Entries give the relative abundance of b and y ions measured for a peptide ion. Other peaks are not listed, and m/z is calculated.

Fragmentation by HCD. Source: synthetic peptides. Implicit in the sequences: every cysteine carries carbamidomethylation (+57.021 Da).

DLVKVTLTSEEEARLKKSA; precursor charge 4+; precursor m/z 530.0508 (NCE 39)
177.087 <139> y2
229.118 <999> b2
305.182 <307> y3
328.187 <156> b3
387.253 <105> y7^2+
433.277 <70> y4
451.775 <78> y8^2+
456.282 <76> b4
516.296 <278> y9^2+
555.350 <194> b5
580.817 <278> y10^2+
597.339 <91> y16^3+
624.333 <655> y11^2+
656.398 <380> b6
674.857 <508> y12^2+
702.462 <47> y6
731.399 <52> y13^2+
769.482 <98> b7
773.499 <79> y7
781.923 <80> y14^2+
831.457 <80> y15^2+
902.542 <131> y8
1031.584 <143> y9
1160.627 <53> y10
1247.659 <43> y11

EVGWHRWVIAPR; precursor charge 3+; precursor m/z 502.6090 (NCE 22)
175.119 <5> y1
228.650 <14> y4^2+
229.118 <94> b2
272.172 <10> y2
286.140 <21> b3
343.209 <42> y3
383.193 <25> b6^2+
449.275 <144> y7^2+
456.293 <211> y4
472.219 <12> b4
476.233 <50> b7^2+
517.804 <363> y8^2+
525.767 <126> b8^2+
555.361 <65> y5
582.309 <20> b9^2+
609.278 <17> b5
610.844 <82> y9^2+
617.828 <14> b10^2+
639.354 <999> y10^2+
666.354 <8> b11^2+
688.889 <33> y11^2+
741.441 <27> y6
765.379 <7> b6

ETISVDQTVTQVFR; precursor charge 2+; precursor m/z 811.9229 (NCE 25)
231.098 <111> b2
322.187 <105> y2
421.256 <113> y3
431.214 <147> b4
549.314 <79> y4
640.336 <65> y11^2+
650.362 <200> y5
696.878 <325> y12^2+
749.430 <95> y6
850.478 <243> y7
978.537 <133> y8
1093.564 <999> y9
1192.632 <201> y10
1279.664 <342> y11
1392.748 <93> y12

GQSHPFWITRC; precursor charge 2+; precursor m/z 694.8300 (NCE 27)
186.087 <54> b2
273.119 <17> b3
410.178 <373> b4
436.197 <64> y3
490.245 <53> y7^2+
507.231 <14> b5
549.281 <64> y4
558.774 <119> y8^2+
602.290 <102> y9^2+
605.809 <88> b10^2+
735.361 <66> y5
840.379 <24> b7
882.429 <55> y6
953.463 <20> b8
979.482 <999> y7
1116.541 <53> y8
1203.573 <45> y9

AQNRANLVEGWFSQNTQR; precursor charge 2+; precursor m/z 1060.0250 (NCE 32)
175.119 <559> y1
200.103 <136> b2
303.178 <77> y2
404.225 <90> y3
470.247 <245> b4
518.268 <79> y4
541.284 <56> b5
646.327 <68> y5
655.327 <95> b6
733.359 <252> y6
768.411 <221> b7
867.480 <354> b8
880.427 <217> y7
903.456 <65> y15^2+
960.477 <135> y16^2+
996.522 <843> b9
1024.506 <53> y17^2+
1053.544 <121> b10
1066.506 <147> y8
1123.528 <999> y9
1239.623 <165> b11
1252.571 <448> y10
1351.639 <365> y11
1386.691 <200> b12
1464.723 <135> y12
1473.723 <73> b13
1578.766 <174> y13
1601.782 <89> b14
1649.803 <220> y14
1715.825 <82> b15
1816.873 <58> b16
1944.931 <119> b17

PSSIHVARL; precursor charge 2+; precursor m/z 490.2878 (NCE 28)
132.102 <103> y1
185.092 <170> b2
272.124 <260> b3
288.203 <35> y2
298.187 <257> y5^2+
354.729 <75> y6^2+
359.240 <180> y3
385.208 <139> b4
398.245 <332> y7^2+
424.741 <151> b8^2+
441.761 <551> y8^2+
458.309 <374> y4
522.267 <125> b5
595.367 <999> y5
621.336 <78> b6
708.452 <225> y6
795.484 <483> y7
882.516 <532> y8

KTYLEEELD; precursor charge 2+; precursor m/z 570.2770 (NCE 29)
134.045 <386> y1
230.150 <26> b2
247.129 <319> y2
376.171 <17> y3
382.695 <18> b6^2+
393.213 <37> b3
447.216 <33> b7^2+
505.214 <20> y4
506.297 <118> b4
634.257 <12> y5
635.340 <171> b5
747.341 <17> y6
764.383 <210> b6
893.425 <999> b7
1006.509 <187> b8

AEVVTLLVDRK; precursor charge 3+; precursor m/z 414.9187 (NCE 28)
147.113 <525> y1
201.087 <746> b2
300.155 <164> b3
303.214 <199> y2
418.241 <204> y3
422.766 <671> y7^2+
472.300 <686> y8^2+
517.309 <665> y4
521.835 <930> y9^2+
586.356 <252> y10^2+
630.393 <691> y5
743.477 <451> y6
844.525 <999> y7

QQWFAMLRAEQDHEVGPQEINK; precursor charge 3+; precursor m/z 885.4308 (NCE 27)
147.113 <170> y1
257.124 <420> b2
261.156 <653> y2
374.240 <282> y3
443.204 <165> b3
575.796 <279> y10^2+
728.394 <190> y6
785.415 <585> y7
884.484 <550> y8
997.492 <279> y17^2+
1013.526 <273> y9
1033.010 <486> y18^2+
1076.505 <176> b18^2+
1106.544 <640> y19^2+
1141.026 <201> b19^2+
1150.585 <264> y10
1199.584 <999> y20^2+
1254.590 <190> b21^2+

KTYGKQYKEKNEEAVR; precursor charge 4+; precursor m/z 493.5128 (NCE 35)
173.116 <16> y3^2+
175.119 <235> y1
230.150 <36> b2
274.187 <143> y2
289.668 <22> b5^2+
345.224 <542> y3
353.698 <17> b6^2+
359.180 <23> y6^2+
368.200 <5> y9^3+
393.213 <12> b3
418.900 <7> b10^3+
422.554 <22> y10^3+
423.227 <98> y7^2+
435.229 <17> b7^2+
450.235 <54> b4
456.914 <31> b11^3+
465.241 <30> y11^3+
474.267 <472> y4
487.749 <97> y8^2+
499.277 <9> b8^2+
499.928 <47> b12^3+
507.939 <73> y12^3+
526.946 <259> y13^3+
542.942 <25> b13^3+
551.796 <240> y9^2+
563.798 <69> b9^2+
566.621 <12> b14^3+
578.330 <102> b5
581.300 <657> y14^3+
603.310 <405> y5
614.983 <999> y15^3+
627.846 <37> b10^2+
633.328 <326> y10^2+
697.357 <119> y11^2+
706.388 <9> b6
717.353 <241> y6
761.405 <52> y12^2+
789.915 <369> y13^2+
845.448 <73> y7
869.452 <16> b7
871.447 <35> y14^2+
974.490 <79> y8
1102.585 <18> y9
1126.589 <11> b9
1265.648 <13> y10